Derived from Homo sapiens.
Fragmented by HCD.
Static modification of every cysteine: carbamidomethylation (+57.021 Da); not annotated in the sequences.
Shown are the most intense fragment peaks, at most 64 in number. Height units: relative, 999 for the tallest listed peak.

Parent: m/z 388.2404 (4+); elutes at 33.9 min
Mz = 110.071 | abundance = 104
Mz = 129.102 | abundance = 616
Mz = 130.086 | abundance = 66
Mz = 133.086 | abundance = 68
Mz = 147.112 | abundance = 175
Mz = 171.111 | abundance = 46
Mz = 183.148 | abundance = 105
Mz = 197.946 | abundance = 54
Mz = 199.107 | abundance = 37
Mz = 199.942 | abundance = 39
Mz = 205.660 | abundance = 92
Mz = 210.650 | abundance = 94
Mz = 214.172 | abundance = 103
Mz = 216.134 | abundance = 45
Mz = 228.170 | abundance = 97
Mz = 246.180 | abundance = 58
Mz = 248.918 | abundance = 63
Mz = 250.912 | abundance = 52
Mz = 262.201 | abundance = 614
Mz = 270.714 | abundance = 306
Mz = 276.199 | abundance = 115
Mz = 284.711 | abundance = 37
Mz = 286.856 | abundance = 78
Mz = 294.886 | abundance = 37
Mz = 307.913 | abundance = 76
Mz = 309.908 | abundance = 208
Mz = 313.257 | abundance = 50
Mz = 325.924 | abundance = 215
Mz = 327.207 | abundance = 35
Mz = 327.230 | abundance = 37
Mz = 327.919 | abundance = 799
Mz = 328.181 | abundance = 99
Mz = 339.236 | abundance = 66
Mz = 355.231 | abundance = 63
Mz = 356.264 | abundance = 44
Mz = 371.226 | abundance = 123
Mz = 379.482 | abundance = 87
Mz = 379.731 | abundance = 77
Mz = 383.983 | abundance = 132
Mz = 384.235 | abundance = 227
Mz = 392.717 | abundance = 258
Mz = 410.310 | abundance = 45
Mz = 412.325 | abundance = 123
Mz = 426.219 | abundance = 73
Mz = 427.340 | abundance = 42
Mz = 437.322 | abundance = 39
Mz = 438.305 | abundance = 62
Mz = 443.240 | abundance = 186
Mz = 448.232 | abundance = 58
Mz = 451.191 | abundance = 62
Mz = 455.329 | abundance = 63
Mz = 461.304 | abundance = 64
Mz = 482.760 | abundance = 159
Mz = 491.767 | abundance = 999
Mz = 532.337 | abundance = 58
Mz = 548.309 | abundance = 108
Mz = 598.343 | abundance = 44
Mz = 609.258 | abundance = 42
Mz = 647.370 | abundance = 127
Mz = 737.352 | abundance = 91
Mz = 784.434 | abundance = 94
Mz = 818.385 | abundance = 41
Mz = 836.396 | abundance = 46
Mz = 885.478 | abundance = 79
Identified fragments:
- H immonium, 110.071
- y1-H2O, 129.102
- y1-NH3, 130.086
- y1, 147.112
- b2, 228.170
- y2, 246.180
- b5-NH3++, 276.199
- b5++, 284.711
- y9+++, 328.181
- b3-NH3, 339.236
- b3, 356.264
- prec-NH3++++, 383.983
- prec-NH3++++ isotope, 384.235
- y7++, 392.717
- a4, 427.340
- b4-H2O, 437.322
- b4-NH3, 438.305
- y8++, 443.240
- int PTHD, 451.191
- b4, 455.329
- y4, 461.304
- y9-H2O++, 482.760
- y9++, 491.767
- y10++, 548.309
- int PTHDAS, 609.258
- y6, 647.370
- y7, 784.434
- y8, 885.478
Best match: KVKVLPTHDASKVK
Match confidence: almost certain, 99%
Modifications: none
Formula: C70H124N20O19
Monoisotopic mass: 1548.9352 Da
Protein: Filamin-A (FLNA, P21333)
Protein positions: 1536-1549
Species: Homo sapiens